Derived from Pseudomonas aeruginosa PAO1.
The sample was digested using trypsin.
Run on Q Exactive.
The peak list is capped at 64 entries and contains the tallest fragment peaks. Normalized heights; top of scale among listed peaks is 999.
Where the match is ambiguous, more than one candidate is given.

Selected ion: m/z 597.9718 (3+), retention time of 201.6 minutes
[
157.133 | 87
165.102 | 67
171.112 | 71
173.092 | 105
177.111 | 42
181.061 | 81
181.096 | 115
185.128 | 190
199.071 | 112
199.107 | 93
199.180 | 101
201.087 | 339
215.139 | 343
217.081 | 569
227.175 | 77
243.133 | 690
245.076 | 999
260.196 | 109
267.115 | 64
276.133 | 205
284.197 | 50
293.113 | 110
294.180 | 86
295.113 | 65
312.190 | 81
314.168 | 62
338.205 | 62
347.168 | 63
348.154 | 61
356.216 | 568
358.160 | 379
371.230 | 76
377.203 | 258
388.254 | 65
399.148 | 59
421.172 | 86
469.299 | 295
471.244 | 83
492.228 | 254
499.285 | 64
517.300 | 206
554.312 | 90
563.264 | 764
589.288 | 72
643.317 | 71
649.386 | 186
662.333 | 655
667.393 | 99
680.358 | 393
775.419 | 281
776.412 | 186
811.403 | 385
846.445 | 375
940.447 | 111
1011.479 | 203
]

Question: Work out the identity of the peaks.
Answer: 377.203 [y3] | 492.228 [y4] | 563.264 [y5] | 662.333 [y6] | 775.419 [y7] | 846.445 [y8] | 245.076 [b2] | 358.160 [b3] | 471.244 [b4] | 217.081 [a2] | 157.133 [int(LA-CO)] | 171.112 [int(VA)] | 173.092 [int(AE-CO)] | 185.128 [int(LA)] | 199.180 [int(LL-CO)] | 201.087 [int(AE)] | 227.175 [int(LL)] | 276.133 [int(FQ)] | 284.197 [int(ALV)] | 314.168 [int(LAE)] | 347.168 [int(FQA)] | 348.154 [int(AEF)]

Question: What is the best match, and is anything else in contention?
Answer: DELLAEFQALVADTEK (confidence 99%)
Apparently also in the isolation window: LELLPTIAEMYEQLK/3 at m/z 597.66, with 243.133 [b2] | 260.196 [y2] | 356.216 [b3] | 388.254 [y3] | 469.299 [b4] | 517.300 [y4] | 680.358 [y5] | 811.403 [y6] | 940.447 [y7] | 1011.479 [y8]